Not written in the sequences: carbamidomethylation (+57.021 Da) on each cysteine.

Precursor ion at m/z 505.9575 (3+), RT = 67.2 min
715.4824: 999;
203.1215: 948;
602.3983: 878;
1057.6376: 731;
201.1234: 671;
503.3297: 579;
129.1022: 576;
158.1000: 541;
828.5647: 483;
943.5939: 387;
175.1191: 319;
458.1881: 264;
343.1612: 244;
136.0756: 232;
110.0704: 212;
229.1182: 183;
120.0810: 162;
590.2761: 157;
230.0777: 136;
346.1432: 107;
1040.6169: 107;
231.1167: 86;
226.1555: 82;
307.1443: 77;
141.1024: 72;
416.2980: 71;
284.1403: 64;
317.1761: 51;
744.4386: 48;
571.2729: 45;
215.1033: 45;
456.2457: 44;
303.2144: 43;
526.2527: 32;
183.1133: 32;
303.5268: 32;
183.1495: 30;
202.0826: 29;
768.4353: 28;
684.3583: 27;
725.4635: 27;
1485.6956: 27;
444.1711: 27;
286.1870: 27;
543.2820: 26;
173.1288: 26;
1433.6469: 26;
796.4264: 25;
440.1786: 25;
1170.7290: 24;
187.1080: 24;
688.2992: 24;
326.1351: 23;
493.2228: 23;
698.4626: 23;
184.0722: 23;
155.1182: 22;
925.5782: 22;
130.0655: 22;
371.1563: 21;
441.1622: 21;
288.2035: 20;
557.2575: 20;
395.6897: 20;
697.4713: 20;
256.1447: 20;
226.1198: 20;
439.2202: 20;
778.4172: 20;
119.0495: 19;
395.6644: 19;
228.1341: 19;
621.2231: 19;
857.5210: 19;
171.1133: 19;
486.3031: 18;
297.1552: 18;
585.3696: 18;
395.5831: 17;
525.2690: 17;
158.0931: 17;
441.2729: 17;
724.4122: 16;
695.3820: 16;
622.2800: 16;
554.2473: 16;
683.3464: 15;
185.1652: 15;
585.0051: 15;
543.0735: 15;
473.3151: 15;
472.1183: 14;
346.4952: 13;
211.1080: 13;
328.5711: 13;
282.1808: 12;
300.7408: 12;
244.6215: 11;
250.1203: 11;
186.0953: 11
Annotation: 175.1191 = y1 +R; 303.2144 = y2 +K; 416.2980 = y3 +L; 503.3297 = y4 +S; 602.3983 = y5 +V; 715.4824 = y6 +L; 828.5647 = y7 +L; 943.5939 = y8 +D; 1057.6376 = y9 +N; 1170.7290 = y10 +I; 231.1167 = b2 +MV; 346.1432 = b3 +D; 688.2992 = b6 +IND; 158.0931 = y1-17; 286.1870 = y2-17; 486.3031 = y4-17; 585.3696 = y5-17; 697.4713 = y6-18; 698.4626 = y6-17; 925.5782 = y8-18; 1040.6169 = y9-17; 203.1215 = a2; 173.1288 = internal SL-28; 183.1133 = internal SL-18; 187.1080 = internal VS; 201.1234 = internal SL; 202.0826 = internal ND-28; 215.1033 = internal VD; 228.1341 = internal IN; 229.1182 = internal DI; 230.0777 = internal ND; 343.1612 = internal DIN; 441.2729 = internal DLLV; 456.2457 = internal INDL; 458.1881 = internal DIND
Interpretation: MVDINDLLVSLKR
Confidence in the match: secure
Mods: none | Elemental formula: C66H118N18O20S | Calculated monoisotopic mass: 1514.8490 Da | Precursor error: +1.1 ppm | Bond coverage: 11 of 12 | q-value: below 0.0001 | Measured neutral mass: 1514.851 Da

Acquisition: The sample originates from Schistosoma mansoni. Sample details: material: esophageal fragment; time: adult, 45 days after mouse infection. Proteolytic enzyme: trypsin.